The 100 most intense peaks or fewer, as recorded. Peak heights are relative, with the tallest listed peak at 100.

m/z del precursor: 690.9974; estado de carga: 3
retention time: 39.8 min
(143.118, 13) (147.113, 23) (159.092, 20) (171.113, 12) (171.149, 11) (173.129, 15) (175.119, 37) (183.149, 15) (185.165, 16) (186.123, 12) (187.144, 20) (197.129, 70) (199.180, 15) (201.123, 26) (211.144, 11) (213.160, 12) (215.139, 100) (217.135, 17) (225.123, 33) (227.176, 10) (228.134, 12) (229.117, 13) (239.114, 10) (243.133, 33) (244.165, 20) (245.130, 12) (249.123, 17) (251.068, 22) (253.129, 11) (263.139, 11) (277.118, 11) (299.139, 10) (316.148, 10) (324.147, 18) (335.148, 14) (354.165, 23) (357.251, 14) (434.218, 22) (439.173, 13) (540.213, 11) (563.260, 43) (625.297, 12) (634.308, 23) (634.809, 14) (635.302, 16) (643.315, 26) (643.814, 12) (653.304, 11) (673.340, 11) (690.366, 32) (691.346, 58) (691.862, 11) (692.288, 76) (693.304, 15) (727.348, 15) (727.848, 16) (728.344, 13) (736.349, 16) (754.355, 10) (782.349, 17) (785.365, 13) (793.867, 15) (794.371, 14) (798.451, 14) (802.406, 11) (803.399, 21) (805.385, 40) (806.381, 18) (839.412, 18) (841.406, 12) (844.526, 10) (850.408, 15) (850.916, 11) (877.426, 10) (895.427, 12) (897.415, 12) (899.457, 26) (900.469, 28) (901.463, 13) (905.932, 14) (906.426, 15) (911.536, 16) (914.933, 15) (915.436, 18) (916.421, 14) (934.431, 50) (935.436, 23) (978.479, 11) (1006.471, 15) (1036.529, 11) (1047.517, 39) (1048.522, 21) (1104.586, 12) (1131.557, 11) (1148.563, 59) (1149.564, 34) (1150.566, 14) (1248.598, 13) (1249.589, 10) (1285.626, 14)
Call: ELEIDWHTIELEEVC(+57.02)R
Probability: 99%
Precursor mass error: -1.2 ppm; Bond coverage: 13 of 15; Source protein: Sodium/potassium-transporting ATPase subunit alpha (pdam_00019732, A0A3M6TW19); Protein positions: 79-94; Measured neutral mass: 2069.970 Da; Order not shown by the fragments: E1-L2, L11-E12
Identified fragments: 159.092 W immonium, 175.119 y1+, 201.123 internal ID-CO, 215.139 a2+, 225.123 b2-H2O+, 229.117 internal ID, 239.114 internal HT, 243.133 b2+, 324.147 internal WH, 335.148 y2+, 354.165 b3-H2O+, 434.218 y3+, 439.173 internal DWH, 563.260 y4+, 634.308 y10-H2O++, 634.809 y10-H2O++ iso1, 643.315 y10++, 643.814 y10++ iso1, 727.348 y11-H2O++, 727.848 y11-NH3++, 728.344 y11-NH3++ iso1, 736.349 y11++, 793.867 y12++, 794.371 y12++ iso1, 805.385 y6+, 841.406 y13-H2O++, 850.408 y13++, 850.916 y13++ iso1, 905.932 y14-H2O++, 914.933 y14++, 915.436 y14++ iso1, 916.421 y7-H2O+, 934.431 y7+, 935.436 y7+ iso1, 1006.471 b8-H2O+, 1047.517 y8+, 1048.522 y8+ iso1, 1148.563 y9+, 1149.564 y9+ iso1, 1150.566 y9+ iso2, 1248.598 b10-H2O+, 1285.626 y10+

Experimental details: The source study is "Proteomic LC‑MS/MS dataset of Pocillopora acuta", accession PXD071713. Taxon: Pocillopora acuta. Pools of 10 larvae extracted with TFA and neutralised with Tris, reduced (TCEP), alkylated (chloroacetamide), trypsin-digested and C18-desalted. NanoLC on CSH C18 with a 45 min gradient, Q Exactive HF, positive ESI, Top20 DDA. Recorded for this sample: material: whole larvae (pool of 10); time: stage 4 settler. The proteins were cleaved with trypsin. Acquisition: HCD on Q Exactive HF.